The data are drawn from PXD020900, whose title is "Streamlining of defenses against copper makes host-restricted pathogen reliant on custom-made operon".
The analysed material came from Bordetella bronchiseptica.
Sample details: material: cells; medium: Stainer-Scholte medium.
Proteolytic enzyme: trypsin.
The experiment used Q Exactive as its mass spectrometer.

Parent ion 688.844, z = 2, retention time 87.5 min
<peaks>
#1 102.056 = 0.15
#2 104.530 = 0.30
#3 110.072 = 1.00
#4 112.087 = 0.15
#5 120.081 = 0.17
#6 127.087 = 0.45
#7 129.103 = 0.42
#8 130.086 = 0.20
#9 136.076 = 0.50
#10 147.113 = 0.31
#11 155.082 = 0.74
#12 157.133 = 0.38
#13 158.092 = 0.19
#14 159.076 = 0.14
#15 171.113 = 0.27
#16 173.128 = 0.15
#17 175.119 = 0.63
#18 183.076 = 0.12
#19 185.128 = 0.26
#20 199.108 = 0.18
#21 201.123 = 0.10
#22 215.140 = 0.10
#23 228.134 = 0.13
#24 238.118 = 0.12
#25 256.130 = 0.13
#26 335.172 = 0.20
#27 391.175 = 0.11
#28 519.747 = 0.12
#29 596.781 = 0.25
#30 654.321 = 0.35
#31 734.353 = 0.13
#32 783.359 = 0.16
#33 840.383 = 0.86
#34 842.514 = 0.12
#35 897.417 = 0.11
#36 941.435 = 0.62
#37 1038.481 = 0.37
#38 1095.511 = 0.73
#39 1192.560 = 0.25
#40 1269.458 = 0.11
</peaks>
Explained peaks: 175.119 [y1+], 654.321 [y5+], 783.359 [y6+], 840.383 [y7+], 941.435 [y8+], 1038.481 [y9+], 519.747 [y9++], 1095.511 [y10+], 1192.560 [y11+], 596.781 [y11++], 185.128 [b2+], 158.092 [y1-NH3+], 157.133 [a2+], 127.087 [int(PG-CO)], 155.082 [int(PG)], 159.076 [int(TG)], 171.113 [int(PT-CO)], 199.108 [int(PT)], 238.118 [int(GPT-H2O)], 256.130 [int(GPT)], 102.056 [imm E], 112.087 [imm R-NH3], 136.076 [imm Y]
Likeliest peptide: ALPGPTGETNTYR
Estimated confidence: 0.99
Elemental formula: C59H93N17O21
Bonds covered: 8 of 12
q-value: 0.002
Protein match: Bifunctional protein PutA (L490_1821, A0ABR4RCS8)
Protein's organism: Bordetella bronchiseptica
Cleavage: one end was not made by the enzyme
Residues the ladder does not order: A1-L2, T9-Y12